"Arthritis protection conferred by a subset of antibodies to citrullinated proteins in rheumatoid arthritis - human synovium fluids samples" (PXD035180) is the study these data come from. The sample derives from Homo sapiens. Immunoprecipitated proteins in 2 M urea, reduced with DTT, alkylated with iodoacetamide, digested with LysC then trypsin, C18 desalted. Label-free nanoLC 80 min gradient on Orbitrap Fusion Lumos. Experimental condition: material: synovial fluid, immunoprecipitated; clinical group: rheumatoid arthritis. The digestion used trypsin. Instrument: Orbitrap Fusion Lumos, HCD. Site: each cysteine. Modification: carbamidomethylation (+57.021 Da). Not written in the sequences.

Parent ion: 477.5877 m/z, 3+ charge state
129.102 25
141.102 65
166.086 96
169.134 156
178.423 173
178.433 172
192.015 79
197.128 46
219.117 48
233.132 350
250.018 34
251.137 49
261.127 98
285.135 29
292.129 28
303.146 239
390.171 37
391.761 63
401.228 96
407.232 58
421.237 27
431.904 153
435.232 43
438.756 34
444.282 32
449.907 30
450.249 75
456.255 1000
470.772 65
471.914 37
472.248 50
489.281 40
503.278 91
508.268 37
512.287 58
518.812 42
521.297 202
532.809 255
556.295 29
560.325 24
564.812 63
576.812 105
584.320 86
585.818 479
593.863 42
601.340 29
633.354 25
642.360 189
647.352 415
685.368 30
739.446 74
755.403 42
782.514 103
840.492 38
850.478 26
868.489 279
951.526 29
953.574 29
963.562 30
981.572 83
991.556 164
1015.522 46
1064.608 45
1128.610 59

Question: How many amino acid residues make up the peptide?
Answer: Length: 12 residues.

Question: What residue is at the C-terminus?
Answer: It is phenylalanine (F).

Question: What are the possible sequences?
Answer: M(ox)LETVRTPALHF - 99%

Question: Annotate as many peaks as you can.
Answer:
166.086  y1
197.128  b2-CH4SO
233.132  a2
261.127  b2
285.135  y2-H2O
303.146  y2
390.171  b3
421.237  y7++
456.255  prec-CH4SO+++
470.772  y8++
471.914  prec-NH3+++
472.248  prec-NH3+++ M+1
508.268  b9++
512.287  y9-H2O++
521.297  y9++
556.295  b10-NH3++
564.812  b10++
576.812  y10-H2O++
584.320  y5
585.818  y10++
633.354  y11-H2O++
642.360  y11++
685.368  y6
951.526  b9-CH4SO
1015.522  b9
1064.608  b10-CH4SO
1128.610  b10